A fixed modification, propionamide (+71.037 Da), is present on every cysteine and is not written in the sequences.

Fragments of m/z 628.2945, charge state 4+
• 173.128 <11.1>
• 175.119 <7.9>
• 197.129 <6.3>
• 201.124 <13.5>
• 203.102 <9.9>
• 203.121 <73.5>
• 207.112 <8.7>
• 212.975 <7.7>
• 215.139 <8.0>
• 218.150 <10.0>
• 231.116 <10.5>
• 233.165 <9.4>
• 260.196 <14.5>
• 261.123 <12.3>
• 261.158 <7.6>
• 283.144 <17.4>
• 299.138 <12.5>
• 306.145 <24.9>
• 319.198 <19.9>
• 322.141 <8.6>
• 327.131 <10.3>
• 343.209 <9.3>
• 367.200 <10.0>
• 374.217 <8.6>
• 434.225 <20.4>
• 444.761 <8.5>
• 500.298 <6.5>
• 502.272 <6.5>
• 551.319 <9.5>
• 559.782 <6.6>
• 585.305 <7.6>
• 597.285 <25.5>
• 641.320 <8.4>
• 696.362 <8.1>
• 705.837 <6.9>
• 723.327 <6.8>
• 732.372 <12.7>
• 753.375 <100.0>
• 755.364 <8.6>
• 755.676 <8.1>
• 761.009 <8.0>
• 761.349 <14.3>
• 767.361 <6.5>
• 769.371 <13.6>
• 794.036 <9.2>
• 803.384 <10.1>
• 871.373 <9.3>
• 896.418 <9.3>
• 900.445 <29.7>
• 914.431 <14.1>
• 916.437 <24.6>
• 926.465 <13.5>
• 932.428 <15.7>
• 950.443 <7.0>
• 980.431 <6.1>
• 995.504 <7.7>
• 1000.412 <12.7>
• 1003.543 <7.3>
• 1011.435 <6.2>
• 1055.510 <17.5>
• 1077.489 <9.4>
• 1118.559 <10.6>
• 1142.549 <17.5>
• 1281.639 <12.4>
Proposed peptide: MVNNGHSFNVEYDDSQDKAVLK
Match probability: 90%
Molecular formula: C107H164N30O38S | Calculated monoisotopic mass: 2509.1544 Da | Mass error: -2.2 ppm | Protein match: Carbonic anhydrase 2 (CA2, P00921) | Residues whose order the peaks leave open: M1-V2, N3-N9, S15-V20, L21-K22
Interpreted peaks: 203.121 -> a2, 231.116 -> b2, 260.196 -> y2, 444.761 -> y8++, 502.272 -> y9++, 559.782 -> y10++, 641.320 -> y11++, 705.837 -> y12++, 755.364 -> y13++, 803.384 -> y14-H2O++, 1003.543 -> y9, 1118.559 -> y10, 1281.639 -> y11

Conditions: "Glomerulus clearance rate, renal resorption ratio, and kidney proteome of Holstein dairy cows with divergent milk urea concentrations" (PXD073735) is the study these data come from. This sample is of Bos taurus origin. Conditions of this sample: strain: German Holstein; material: kidney cortex and medulla; medium: total mixed ration, 15% crude protein. Digestion of the proteins employed trypsin. Mass spectrometer used: Q Exactive HF.